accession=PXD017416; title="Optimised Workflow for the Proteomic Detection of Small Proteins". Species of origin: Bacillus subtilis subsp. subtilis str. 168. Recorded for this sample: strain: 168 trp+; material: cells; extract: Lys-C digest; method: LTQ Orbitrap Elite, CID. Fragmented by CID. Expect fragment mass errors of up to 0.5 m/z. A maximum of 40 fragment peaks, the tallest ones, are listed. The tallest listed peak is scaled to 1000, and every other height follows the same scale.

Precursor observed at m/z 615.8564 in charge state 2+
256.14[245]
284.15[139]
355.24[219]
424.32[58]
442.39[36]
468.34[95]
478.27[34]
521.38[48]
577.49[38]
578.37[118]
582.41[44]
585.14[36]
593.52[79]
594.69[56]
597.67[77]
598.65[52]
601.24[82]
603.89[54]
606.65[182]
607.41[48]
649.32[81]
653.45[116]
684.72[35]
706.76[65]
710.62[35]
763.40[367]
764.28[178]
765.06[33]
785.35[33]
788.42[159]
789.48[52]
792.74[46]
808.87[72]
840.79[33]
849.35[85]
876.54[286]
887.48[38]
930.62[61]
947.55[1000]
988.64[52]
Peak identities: [(521.38, "y5"), (578.37, "y6 +G"), (649.32, "y7 +A"), (763.40, "y8 +N"), (876.54, "y9 +I"), (947.55, "y10 +A"), (284.15, "b2 +(+57.02)-II"), (355.24, "b3 +A"), (468.34, "b4 +I"), (582.41, "b5 +N"), (653.45, "b6 +A"), (256.14, "a2"), (606.65, "parent-H2O++"), (764.28, "y8 isotope")]
Potential peptides:
* (+57.02)-IIAINAGSSSLK (moderate)